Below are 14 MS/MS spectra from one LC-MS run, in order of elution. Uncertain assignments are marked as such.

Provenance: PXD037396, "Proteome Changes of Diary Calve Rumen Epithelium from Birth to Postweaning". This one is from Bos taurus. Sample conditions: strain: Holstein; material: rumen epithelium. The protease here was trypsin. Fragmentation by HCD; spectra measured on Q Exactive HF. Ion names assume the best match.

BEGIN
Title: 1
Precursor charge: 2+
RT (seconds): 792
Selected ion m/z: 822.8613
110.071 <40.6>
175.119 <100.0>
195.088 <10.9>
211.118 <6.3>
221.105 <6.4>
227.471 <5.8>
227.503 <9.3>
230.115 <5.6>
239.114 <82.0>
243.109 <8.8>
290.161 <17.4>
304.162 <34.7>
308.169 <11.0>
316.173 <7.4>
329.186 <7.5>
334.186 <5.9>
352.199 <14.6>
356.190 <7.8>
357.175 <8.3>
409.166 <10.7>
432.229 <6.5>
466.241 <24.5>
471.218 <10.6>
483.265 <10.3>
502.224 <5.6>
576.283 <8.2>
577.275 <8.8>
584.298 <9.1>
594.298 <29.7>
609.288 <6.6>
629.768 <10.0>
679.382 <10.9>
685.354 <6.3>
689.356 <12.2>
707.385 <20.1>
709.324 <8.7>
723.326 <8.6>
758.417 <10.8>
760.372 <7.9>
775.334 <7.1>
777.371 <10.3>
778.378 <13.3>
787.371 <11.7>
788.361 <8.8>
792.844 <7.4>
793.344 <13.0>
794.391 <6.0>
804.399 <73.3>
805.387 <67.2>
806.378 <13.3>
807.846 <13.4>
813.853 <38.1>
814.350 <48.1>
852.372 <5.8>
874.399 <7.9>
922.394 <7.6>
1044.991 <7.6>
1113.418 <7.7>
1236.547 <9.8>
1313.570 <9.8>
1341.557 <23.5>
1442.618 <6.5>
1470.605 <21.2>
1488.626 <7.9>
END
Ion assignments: 175.12 y1 +R, 304.16 y2 +E, 793.34 y6, 922.39 y7 +E, 1236.55 y10 +KGE, 409.17 b4, 723.33 b7 +KGE, 852.37 b8 +E, 1341.56 b12, 1470.61 b13 +E, 775.33 y6-H2O, 576.28 b6-H2O, 1313.57 a12, 813.85 p-H2O^2, 814.35 p-NH3^2
Candidate sequences:
* SAVEKGEELSC(+57.02)EER with a sodium ion in place of a proton (+21.982 Da); the site is not settled 0.40
Precursor neutral mass: 1643.708 Da

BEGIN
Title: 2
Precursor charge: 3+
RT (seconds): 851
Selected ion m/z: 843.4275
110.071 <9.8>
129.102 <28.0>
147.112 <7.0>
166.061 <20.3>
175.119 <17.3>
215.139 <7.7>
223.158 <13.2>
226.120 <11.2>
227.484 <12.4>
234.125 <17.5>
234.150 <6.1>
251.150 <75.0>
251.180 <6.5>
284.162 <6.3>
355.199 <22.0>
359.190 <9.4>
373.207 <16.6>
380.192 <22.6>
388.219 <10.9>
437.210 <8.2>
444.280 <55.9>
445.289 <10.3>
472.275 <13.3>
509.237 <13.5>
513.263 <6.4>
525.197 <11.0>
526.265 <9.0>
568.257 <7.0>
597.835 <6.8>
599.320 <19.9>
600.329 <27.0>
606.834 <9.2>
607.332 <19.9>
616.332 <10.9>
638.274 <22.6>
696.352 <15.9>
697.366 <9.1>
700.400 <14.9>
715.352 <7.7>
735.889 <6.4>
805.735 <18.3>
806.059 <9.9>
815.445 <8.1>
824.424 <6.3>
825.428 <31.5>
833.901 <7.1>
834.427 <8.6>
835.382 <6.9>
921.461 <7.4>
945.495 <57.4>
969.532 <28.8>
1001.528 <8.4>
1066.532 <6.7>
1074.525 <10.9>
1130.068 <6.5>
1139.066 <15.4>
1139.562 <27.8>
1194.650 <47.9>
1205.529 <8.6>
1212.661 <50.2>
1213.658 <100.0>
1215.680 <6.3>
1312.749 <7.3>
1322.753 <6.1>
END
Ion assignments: 147.11 y1 +K, 444.28 y4 +PLS, 969.53 y9, 1194.65 y11 +PQ, 597.84 y11^2, 1322.75 y12 +K, 945.50 y17^2, 1074.53 y19^2 +EE, 1139.07 y20^2 +E, 251.15 b2 +LH, 380.19 b3 +E, 509.24 b4 +E, 638.27 b5 +E, 1205.53 b10, 129.10 y1-H2O, 1130.07 y20-H2O^2, 223.16 a2, 355.20 int EKP, 525.20 int HEEE, 526.27 int PGNEK, 568.26 int PPQNM, 696.35 int PPQNMK, 110.07 H immonium, 1139.56 y20^2+i
Candidate sequences:
* LHEEEPPQNMKPQPGNEKPLSK picked at isotope +1 0.90
Mods: none | Molecular formula: C109H175N31O36S | Taxon: Bos taurus | Precursor neutral mass: 2527.261 Da (M+1 peak)

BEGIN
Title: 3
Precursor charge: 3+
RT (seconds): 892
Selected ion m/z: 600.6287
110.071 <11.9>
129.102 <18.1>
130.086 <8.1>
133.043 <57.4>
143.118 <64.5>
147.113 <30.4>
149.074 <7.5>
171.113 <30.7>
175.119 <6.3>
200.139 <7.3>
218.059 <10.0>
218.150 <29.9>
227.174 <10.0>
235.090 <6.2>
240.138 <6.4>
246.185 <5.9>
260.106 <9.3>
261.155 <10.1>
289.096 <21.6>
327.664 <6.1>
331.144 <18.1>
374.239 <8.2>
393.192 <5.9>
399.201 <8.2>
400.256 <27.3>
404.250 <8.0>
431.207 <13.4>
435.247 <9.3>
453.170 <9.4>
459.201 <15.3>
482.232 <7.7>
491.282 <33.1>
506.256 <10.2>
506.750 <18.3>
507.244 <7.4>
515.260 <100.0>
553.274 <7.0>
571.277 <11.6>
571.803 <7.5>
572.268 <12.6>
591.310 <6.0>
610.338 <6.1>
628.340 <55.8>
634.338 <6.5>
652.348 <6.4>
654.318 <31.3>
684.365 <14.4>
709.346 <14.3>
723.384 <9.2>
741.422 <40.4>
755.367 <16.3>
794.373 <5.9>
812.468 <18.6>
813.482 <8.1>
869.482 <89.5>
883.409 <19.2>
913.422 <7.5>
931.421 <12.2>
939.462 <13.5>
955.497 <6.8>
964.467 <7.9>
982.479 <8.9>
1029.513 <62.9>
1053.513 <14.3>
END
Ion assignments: 147.11 y1 +K, 399.20 y3 +HD, 654.32 y6 +PSA, 327.66 y6^2, 755.37 y7 +T, 955.50 y9 +SI, 482.23 y13^3, 571.28 b5, 684.37 b6 +I, 931.42 b8 +C(+57.02)S, 129.10 y1-H2O, 130.09 y1-NH3, 553.27 b5-H2O, 913.42 b8-H2O, 110.07 H immonium, 133.04 C(cam) immonium
Candidate sequences:
* TRPESIC(+57.02)SITPSAHDK picked at isotope +1 0.90
Mods: carbamidomethylation on C7 | Molecular formula: C74H123N23O27S | Taxon: Bos taurus | Precursor neutral mass: 1798.864 Da (M+1 peak)

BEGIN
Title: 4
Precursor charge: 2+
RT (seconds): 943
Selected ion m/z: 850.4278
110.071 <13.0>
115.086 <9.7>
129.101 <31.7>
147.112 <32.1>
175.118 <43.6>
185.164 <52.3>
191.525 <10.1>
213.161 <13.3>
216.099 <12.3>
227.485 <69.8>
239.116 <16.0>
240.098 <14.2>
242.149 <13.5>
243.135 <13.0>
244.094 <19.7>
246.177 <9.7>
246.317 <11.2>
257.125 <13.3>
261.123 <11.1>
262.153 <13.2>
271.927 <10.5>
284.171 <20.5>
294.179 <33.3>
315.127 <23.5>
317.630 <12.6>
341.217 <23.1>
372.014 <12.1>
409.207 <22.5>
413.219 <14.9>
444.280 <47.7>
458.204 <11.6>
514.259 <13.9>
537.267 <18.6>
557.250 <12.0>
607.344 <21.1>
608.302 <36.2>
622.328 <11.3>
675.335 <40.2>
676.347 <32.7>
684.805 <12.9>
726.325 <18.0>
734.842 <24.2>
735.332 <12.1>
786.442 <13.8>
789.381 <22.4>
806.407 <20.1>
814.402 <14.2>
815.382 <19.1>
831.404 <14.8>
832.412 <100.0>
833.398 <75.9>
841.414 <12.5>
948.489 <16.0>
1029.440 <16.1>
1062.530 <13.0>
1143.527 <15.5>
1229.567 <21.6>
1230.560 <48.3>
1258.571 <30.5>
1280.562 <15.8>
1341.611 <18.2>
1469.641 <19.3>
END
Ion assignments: 147.11 y1 +K, 284.17 y2 +H, 413.22 y3 +E, 514.26 y4 +T, 1029.44 y8, 1229.57 y10 +SL, 213.16 b2 +VI, 341.22 b3 +Q, 129.10 y1-H2O, 185.16 a2, 110.07 H immonium, 1230.56 y10+i
Candidate sequences:
* VIQQSLEQEETEHK picked at isotope +2 0.85
Mods: none | Molecular formula: C71H116N20O28 | Taxon: Bos taurus | Precursor neutral mass: 1698.841 Da (M+2 peak)

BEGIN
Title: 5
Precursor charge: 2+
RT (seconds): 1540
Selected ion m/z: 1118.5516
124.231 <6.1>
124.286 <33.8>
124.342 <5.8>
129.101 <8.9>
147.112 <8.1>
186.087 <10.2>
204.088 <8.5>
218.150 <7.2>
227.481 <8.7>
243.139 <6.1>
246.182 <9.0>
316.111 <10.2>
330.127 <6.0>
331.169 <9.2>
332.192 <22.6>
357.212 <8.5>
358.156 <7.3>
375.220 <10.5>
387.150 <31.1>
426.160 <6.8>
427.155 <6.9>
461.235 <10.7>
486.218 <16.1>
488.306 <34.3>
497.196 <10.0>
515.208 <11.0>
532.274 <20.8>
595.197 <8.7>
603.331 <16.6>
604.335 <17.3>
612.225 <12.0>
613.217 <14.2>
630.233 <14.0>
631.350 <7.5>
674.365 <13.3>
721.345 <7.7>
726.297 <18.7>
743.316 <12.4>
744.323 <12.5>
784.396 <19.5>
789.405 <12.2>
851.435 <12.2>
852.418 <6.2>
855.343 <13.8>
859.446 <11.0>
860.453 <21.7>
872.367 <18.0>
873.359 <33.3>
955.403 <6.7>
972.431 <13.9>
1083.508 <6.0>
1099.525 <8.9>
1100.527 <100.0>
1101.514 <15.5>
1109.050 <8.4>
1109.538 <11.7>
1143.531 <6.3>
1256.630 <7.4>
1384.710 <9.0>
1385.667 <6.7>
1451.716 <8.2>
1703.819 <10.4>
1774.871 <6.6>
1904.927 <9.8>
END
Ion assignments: 147.11 y1 +K, 218.15 y2 +A, 332.19 y4 +GG, 461.24 y5 +E, 532.27 y6 +A, 631.35 y7 +V, 851.44 y9 +GY, 1451.72 y15, 1904.93 y19, 331.17 b3 +SSR, 784.40 b7, 1143.53 b11, 1256.63 b12 +L, 721.35 b14^2 +QG, 1703.82 b16 +YV, 852.42 b16^2, 1774.87 b17 +A, 129.10 y1-H2O, 1109.05 p-H2O^2, 1109.54 p-NH3^2, 186.09 int GGA
Candidate sequences:
* SSRPIQDSQGSLQGYVAEGGAK picked at isotope +1 0.99
Mods: none | Molecular formula: C93H151N29O35 | Taxon: Bos taurus | Precursor neutral mass: 2235.089 Da (M+1 peak)

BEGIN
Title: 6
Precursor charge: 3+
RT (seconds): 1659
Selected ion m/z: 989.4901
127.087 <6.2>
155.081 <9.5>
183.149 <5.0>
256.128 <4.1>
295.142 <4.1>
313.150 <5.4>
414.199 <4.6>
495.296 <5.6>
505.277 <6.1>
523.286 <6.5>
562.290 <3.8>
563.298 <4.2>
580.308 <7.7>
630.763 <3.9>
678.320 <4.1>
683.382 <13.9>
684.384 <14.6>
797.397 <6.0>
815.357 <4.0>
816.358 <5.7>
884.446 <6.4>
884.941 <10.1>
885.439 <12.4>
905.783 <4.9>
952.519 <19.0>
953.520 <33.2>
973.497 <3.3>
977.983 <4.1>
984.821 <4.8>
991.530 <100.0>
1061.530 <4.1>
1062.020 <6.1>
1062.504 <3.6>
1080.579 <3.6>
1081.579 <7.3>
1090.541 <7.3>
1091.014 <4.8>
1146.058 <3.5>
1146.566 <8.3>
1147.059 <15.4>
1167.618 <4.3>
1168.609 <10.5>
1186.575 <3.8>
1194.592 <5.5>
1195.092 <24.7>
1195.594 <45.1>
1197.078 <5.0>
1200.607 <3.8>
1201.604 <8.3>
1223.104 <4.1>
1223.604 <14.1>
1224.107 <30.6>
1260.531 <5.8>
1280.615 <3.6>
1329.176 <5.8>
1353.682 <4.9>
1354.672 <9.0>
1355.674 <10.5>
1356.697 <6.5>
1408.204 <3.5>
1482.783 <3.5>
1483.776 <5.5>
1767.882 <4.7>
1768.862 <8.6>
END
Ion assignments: 683.38 y7, 952.52 y10 +P(+15.99)GV, 1080.58 y12 +GA, 1167.62 y13 +S, 1353.68 y15 +GE, 155.08 b2 +GP, 256.13 b3 +T, 313.15 b4 +G, 523.29 b6 +PI, 580.31 b7 +G, 1200.61 b14, 295.14 b4-H2O, 505.28 b6-H2O, 127.09 a2
Candidate sequences:
* GPTGPIGPP(+15.99)GPAGQP(+15.99)GDKGESGAP(+15.99)GVP(+15.99)GIAGPR 0.30
Precursor neutral mass: 2965.448 Da

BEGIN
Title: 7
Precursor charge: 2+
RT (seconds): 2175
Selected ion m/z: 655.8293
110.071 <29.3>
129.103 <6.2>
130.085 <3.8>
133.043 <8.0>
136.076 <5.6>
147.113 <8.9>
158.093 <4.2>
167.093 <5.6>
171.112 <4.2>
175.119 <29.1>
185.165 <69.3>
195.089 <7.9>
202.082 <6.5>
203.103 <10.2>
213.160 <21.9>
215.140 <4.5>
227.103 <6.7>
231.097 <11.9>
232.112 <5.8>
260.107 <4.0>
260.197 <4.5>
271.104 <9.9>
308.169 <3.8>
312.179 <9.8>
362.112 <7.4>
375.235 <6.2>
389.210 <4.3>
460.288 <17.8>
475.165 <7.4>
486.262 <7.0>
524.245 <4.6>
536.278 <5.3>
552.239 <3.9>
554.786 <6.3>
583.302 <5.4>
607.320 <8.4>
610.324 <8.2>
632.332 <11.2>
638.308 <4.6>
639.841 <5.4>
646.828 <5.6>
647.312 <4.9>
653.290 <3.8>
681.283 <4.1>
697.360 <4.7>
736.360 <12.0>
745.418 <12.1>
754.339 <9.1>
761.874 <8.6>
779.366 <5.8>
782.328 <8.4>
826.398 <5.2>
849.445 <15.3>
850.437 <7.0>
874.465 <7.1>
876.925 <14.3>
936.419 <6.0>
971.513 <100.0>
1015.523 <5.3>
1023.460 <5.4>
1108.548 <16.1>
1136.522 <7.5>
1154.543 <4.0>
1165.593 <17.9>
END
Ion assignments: -
Candidate sequences: not identified
Precursor neutral mass: 1309.644 Da

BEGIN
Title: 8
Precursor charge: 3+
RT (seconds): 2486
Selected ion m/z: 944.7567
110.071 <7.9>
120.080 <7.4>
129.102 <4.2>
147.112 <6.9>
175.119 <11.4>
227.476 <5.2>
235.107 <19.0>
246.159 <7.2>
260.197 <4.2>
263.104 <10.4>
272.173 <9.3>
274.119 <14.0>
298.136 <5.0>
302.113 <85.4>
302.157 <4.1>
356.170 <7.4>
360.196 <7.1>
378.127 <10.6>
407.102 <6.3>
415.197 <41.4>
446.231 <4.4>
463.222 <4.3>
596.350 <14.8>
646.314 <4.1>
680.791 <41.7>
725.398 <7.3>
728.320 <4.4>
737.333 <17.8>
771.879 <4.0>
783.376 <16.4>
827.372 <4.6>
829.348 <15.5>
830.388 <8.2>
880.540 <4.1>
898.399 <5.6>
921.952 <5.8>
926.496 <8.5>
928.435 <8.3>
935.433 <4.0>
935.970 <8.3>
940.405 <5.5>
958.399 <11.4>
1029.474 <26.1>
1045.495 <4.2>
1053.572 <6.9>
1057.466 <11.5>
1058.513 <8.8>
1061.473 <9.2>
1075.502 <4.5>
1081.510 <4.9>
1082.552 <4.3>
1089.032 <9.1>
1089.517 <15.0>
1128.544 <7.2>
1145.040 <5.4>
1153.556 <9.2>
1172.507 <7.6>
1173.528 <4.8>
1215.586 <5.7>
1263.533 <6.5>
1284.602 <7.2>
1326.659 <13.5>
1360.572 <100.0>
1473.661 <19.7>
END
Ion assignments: 147.11 y1 +K, 260.20 y2 +I, 829.35 y6, 928.44 y7 +V, 1029.47 y8 +T, 1128.54 y9 +V, 1215.59 y10 +S, 356.17 b3 +FAH, 827.37 b8, 958.40 b9 +M, 1057.47 b10 +V, 1172.51 b11 +D, 129.10 y1-H2O, 940.41 b9-H2O, 110.07 H immonium, 120.08 F immonium
Candidate sequences:
* FAHPADSTMVDTNDNSVTVC(+57.02)MDYIK picked at isotope +1 0.90
* FAHPADSTMVDTN(+0.98)DNSVTVC(+57.02)MDYIK 0.05
The 1 Da shift has two readings: isotope or deamidation.
Mods: carbamidomethylation on C20 | Molecular formula: C119H183N31O43S3 | Taxon: Bos taurus | Precursor neutral mass: 2831.248 Da (M+1 peak)

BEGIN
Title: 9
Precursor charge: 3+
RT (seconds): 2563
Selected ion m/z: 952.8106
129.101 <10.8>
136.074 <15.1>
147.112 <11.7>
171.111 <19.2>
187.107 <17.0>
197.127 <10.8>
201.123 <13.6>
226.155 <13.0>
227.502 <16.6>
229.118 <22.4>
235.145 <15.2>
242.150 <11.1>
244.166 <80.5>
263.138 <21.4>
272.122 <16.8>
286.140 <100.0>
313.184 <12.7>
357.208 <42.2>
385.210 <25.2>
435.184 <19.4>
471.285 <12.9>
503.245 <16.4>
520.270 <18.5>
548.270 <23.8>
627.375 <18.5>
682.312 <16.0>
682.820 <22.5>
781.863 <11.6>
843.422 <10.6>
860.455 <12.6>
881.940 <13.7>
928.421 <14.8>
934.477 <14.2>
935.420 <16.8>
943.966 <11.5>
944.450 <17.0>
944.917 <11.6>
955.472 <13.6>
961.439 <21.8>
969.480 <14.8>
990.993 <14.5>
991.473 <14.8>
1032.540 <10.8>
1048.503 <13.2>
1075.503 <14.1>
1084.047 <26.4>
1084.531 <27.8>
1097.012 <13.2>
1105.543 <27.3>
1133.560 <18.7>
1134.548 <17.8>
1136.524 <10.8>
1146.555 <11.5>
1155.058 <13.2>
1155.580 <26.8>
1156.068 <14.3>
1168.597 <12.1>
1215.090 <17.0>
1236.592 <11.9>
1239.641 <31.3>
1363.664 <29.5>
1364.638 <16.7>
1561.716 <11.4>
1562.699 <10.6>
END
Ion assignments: 147.11 y1 +K, 244.17 y2 +P, 471.29 y4 +NL, 627.38 y6 +GV, 1168.60 y11, 1239.64 y12 +A, 881.94 y17^2, 955.47 y18^2 +F, 990.99 y19^2 +A, 1048.50 y20^2 +D, 1105.54 y21^2 +N, 1155.06 y22^2 +V, 1236.59 y23^2 +Y, 171.11 b2 +LG, 286.14 b3 +D, 385.21 b4 +V, 548.27 b5 +Y, 129.10 y1-H2O, 1097.01 y21-NH3^2, 1146.56 y22-NH3^2, 1363.66 y26-NH3^2, 991.47 b19-H2O^2, 357.21 a4, 520.27 a5, 263.14 int VY, 272.12 int GDV, 435.18 int GDVY, 503.25 int HR(+0.98)AH, 136.07 Y immonium
Candidate sequences:
* LGDVYVNDAFGTAHR(+0.98)AHSSMVGVNLPK 0.70
Precursor neutral mass: 2855.410 Da

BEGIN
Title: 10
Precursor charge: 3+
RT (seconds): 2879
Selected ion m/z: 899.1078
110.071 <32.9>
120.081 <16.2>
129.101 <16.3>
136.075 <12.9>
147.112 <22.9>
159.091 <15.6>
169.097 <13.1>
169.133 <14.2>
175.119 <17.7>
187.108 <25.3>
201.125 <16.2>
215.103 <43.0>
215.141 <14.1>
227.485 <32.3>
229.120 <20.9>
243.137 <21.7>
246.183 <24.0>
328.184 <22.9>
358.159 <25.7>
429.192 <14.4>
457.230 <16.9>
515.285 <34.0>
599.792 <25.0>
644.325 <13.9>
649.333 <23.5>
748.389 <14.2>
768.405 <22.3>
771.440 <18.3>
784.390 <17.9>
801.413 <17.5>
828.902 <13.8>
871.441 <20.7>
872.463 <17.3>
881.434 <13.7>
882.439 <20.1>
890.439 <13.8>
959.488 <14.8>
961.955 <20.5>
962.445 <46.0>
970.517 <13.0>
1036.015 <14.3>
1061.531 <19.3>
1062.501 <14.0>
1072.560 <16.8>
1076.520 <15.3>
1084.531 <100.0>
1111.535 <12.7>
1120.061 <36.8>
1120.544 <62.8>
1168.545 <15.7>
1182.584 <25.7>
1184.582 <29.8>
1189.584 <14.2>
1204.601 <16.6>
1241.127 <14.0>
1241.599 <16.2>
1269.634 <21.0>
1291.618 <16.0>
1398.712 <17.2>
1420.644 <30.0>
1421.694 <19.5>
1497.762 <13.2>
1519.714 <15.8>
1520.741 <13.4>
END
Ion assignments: 147.11 y1 +K, 246.18 y2 +V, 515.29 y5 +GPD, 644.33 y6 +E, 871.44 y8 +NI, 970.52 y9 +V, 1182.58 y11 +PD, 1269.63 y12 +S, 1497.76 y14 +VE, 1036.02 y19^2, 1084.53 y20^2 +P, 1120.06 y21^2 +A, 1184.58 y22^2 +E, 1241.13 y23^2 +L, 215.10 b2 +VD, 328.18 b3 +L, 457.23 b4 +E, 962.45 b9, 1061.53 b10 +V, 599.79 b11^2 +H, 649.33 b12^2 +V, 129.10 y1-H2O, 1111.54 y21-NH3^2, 187.11 a2, 169.10 int AP, 201.13 int SL, 229.12 int DL, 358.16 int DLE, 110.07 H immonium
Candidate sequences:
* VDLEAPSLDVHVESPDVNIEGPDVK plus a sodium ion in place of a proton (+21.982 Da), site not determined 0.90
Taxon: Bos taurus | Precursor neutral mass: 2694.302 Da

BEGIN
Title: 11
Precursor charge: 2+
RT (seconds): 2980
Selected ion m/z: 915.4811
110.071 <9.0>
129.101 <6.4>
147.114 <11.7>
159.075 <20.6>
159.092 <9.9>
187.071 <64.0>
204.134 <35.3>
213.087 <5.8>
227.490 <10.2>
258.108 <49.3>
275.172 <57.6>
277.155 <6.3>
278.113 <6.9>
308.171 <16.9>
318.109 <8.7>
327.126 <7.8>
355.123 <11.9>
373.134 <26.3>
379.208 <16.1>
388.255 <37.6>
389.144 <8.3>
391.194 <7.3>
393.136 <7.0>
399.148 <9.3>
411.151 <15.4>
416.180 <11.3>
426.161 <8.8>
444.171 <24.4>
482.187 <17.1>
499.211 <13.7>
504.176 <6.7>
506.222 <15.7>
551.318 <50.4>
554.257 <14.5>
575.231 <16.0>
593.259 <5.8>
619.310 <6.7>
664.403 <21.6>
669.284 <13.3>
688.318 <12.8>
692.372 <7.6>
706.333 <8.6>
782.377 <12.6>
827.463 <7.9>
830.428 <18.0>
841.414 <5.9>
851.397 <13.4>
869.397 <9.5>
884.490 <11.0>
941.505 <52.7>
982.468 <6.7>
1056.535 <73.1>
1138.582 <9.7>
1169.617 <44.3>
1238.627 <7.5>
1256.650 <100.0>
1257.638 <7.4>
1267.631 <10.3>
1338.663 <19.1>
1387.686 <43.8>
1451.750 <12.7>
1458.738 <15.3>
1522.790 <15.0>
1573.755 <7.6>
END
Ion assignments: 147.11 y1 +K, 1138.58 y11, 1267.63 y12 +E, 1338.66 y13 +A, 1451.75 y14 +L, 1522.79 y15 +A, 830.43 y16^2 +H, 308.17 b3 +VAH, 379.21 b4 +A, 692.37 b7 +LAE, 129.10 y1-H2O, 110.07 H immonium
Candidate sequences:
* VAHALAEGLGVIAC(+57.02)IGEK + a sodium ion in place of a proton (+21.982 Da) (site open) 0.40
Precursor neutral mass: 1828.948 Da

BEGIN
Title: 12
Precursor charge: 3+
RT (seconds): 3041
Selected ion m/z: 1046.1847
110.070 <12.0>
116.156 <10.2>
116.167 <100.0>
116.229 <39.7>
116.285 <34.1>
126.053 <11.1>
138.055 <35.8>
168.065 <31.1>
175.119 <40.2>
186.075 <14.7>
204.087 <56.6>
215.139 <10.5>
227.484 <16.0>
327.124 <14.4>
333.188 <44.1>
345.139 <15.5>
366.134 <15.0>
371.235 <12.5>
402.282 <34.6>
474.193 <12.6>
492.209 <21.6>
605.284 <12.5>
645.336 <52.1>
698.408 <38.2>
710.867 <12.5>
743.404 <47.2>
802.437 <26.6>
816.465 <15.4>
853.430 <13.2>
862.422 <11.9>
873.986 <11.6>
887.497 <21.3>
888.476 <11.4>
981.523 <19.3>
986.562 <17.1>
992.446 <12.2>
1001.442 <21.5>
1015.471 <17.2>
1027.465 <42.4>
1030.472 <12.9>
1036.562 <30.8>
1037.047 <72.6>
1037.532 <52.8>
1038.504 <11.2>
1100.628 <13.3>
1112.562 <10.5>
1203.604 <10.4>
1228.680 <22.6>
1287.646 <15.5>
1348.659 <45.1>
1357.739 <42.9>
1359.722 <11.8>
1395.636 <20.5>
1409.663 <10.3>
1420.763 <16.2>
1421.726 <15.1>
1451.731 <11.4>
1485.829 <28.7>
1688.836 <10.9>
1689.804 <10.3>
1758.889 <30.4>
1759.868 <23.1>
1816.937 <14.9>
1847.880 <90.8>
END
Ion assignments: 175.12 y1 +R, 371.24 y3 +PV, 698.41 y6 +PMV, 1112.56 y10, 1409.66 y12 +C(+57.02)H, 1037.53 y9-H2O, 1847.88 y16-NH3, 1038.50 y18-NH3^2, 1027.47 b11-NH3, 110.07 H immonium
Candidate sequences:
* AFPQAAN(+0.98)GSAKDLTILQC(+57.02)HGELDPMVPVR 0.45
Precursor neutral mass: 3135.532 Da

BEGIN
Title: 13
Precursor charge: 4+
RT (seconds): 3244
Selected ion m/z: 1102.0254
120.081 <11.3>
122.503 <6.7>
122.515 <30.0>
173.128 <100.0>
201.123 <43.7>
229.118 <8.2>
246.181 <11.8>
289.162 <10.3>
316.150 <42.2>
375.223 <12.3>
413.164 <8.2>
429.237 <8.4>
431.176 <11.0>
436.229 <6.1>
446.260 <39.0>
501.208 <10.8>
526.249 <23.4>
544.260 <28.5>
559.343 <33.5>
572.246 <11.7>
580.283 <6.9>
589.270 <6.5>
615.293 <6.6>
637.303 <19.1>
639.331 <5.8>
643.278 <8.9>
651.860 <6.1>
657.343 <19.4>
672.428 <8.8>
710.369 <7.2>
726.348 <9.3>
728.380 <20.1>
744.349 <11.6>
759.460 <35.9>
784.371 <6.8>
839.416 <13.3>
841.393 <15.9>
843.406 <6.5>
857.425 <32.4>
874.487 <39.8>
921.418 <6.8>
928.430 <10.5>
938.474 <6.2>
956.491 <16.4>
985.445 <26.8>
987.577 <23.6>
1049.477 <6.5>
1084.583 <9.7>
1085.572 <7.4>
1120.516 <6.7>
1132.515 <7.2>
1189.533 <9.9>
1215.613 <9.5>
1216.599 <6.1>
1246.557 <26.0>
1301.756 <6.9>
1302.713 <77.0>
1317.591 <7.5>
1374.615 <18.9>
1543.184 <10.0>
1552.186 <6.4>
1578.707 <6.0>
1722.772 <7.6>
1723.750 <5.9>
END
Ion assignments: 246.18 y2 +VK, 375.22 y3 +E, 446.26 y4 +A, 559.34 y5 +I, 672.43 y6 +I, 759.46 y7 +S, 874.49 y8 +D, 987.58 y9 +L, 1302.71 y12 +SLD, 651.86 y12^2, 429.24 y4-NH3, 1084.58 y10-H2O, 1085.57 y10-NH3, 316.15 int SLD, 431.18 int DLDS, 120.08 F immonium
Candidate sequences:
* MFFDAELSQMQTHVSDTSVVLSM(+15.99)DNNRSLDLDSIIAEVK picked at isotope +3 0.15
* MFFDAELSQM(+15.99)QTHVSDTSVVLSMDNNRSLDLDSIIAEVK picked at isotope +3 0.10
* MFFDAELSQMQTHVSDTSVVLSM(+15.99)DNN(+0.98)RSLDLDSIIAEVK picked at isotope +2 0.10
* MFFDAELSQMQTHVSDTSVVLSM(+15.99)DN(+0.98)NRSLDLDSIIAEVK picked at isotope +2 0.10
Precursor neutral mass: 4404.072 Da (M+3 peak)

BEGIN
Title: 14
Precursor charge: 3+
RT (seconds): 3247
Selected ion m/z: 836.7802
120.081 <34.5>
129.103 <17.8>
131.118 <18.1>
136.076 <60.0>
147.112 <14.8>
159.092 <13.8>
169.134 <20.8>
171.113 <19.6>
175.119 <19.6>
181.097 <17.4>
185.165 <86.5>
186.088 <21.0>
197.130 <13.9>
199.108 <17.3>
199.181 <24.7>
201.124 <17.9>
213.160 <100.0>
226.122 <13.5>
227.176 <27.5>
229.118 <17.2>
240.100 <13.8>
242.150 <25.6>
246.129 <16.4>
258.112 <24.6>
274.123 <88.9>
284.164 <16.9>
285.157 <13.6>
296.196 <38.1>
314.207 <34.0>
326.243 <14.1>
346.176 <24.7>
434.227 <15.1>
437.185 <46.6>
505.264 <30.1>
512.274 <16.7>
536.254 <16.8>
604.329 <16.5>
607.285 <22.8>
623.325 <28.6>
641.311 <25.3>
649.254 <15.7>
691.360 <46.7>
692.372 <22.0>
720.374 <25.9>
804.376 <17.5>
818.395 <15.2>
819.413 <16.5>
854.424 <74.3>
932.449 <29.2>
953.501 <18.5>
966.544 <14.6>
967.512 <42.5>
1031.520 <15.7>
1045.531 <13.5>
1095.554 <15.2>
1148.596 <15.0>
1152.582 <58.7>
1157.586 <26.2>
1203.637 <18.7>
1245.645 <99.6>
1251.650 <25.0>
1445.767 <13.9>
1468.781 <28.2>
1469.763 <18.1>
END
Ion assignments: 147.11 y1 +K, 434.23 y4 +EAS, 505.26 y5 +A, 604.33 y6 +V, 691.36 y7 +S, 854.42 y8 +Y, 967.51 y9 +L, 1095.55 y10 +Q, 1152.58 y11 +G, 1251.65 y12 +V, 1148.60 y21^2, 213.16 b2 +VI, 326.24 b3 +L, 966.54 b9, 129.10 y1-H2O, 185.17 a2, 285.16 int QVG, 512.27 int PVSVE, 641.31 int PVSVEE, 136.08 Y immonium
Candidate sequences:
* VILPVSVEEYQVGQLYSVAEASK 0.99
Mods: none | Molecular formula: C114H182N26O37 | Taxon: Bos taurus | Precursor neutral mass: 2507.319 Da